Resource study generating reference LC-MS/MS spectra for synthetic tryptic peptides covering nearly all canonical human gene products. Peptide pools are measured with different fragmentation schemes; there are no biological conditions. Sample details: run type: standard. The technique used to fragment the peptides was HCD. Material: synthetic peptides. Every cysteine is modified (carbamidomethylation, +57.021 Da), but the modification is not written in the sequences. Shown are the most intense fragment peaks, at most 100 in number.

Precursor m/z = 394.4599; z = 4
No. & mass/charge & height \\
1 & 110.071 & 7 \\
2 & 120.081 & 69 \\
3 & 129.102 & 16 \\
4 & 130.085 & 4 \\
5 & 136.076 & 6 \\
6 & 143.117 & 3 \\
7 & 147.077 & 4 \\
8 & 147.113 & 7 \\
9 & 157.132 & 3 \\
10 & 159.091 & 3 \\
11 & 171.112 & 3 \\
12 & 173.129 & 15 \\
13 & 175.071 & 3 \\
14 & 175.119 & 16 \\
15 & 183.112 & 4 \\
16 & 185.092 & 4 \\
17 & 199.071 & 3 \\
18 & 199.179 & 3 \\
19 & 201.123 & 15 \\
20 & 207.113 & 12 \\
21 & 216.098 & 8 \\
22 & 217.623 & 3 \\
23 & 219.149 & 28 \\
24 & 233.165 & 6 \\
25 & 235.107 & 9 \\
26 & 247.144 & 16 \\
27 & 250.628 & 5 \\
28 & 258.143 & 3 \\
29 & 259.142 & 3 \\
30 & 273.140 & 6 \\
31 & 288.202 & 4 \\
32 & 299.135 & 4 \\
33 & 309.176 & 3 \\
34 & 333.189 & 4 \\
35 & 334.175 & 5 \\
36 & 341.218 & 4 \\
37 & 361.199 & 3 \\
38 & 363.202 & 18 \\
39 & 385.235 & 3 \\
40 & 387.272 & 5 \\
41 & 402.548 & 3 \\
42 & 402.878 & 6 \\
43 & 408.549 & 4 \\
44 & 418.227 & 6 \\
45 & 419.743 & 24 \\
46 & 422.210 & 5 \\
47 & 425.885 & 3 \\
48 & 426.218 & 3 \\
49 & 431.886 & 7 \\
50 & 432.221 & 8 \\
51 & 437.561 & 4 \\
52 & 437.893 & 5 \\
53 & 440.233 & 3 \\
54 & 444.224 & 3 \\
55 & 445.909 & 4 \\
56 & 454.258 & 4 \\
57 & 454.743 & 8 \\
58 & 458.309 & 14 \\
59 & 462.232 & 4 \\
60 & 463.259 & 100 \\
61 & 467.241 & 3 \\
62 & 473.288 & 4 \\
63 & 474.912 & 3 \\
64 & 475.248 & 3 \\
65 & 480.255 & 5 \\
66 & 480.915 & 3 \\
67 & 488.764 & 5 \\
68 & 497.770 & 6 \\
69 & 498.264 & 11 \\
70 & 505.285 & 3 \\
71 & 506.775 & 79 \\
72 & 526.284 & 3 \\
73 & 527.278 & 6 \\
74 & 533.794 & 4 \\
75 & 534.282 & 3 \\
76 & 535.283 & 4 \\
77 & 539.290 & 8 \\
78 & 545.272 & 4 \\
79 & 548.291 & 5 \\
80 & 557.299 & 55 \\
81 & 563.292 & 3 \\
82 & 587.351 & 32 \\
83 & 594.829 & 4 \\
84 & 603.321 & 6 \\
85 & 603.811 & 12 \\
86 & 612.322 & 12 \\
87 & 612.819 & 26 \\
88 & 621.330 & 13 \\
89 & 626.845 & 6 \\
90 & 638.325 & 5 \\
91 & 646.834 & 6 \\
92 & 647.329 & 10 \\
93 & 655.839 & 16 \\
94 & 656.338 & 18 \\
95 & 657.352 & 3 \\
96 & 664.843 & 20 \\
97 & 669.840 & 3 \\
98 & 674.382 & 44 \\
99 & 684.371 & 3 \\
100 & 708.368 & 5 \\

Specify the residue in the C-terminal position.
Arginine, i.e. R.

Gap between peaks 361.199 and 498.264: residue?
The gap amounts to 137.065; the matching residue is histidine (H) at residue mass 137.059.

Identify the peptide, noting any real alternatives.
{"VFSQTSSLARHWR": "almost certain"}

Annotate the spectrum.
110.071 (imm. H), 120.081 (imm. F), 147.077 (internal-SS-28), 159.091 (imm. W), 173.129 (internal-SL-28), 175.071 (internal-SS), 175.119 (y1), 183.112 (internal-SL-18), 201.123 (internal-SL), 207.113 (internal-FS-28), 216.098 (internal-SQ), 219.149 (a2), 235.107 (internal-FS), 247.144 (b2), 309.176 (y7^3), 334.175 (b3), 361.199 (y2), 363.202 (y5^2), 419.743 (y6^2), 444.224 (b4-18), 454.258 (y7-18^2), 454.743 (y7-17^2), 462.232 (b4), 463.259 (y7^2), 497.770 (y8-18^2), 498.264 (y3), 506.775 (y8^2), 539.290 (b10^2), 545.272 (b5-18), 548.291 (y9-18^2), 557.299 (y9^2), 612.322 (y10-18^2), 612.819 (y10-17^2), 621.330 (y10^2), 655.839 (y11-18^2), 656.338 (y11-17^2), 664.843 (y11^2), 708.368 (y5-17)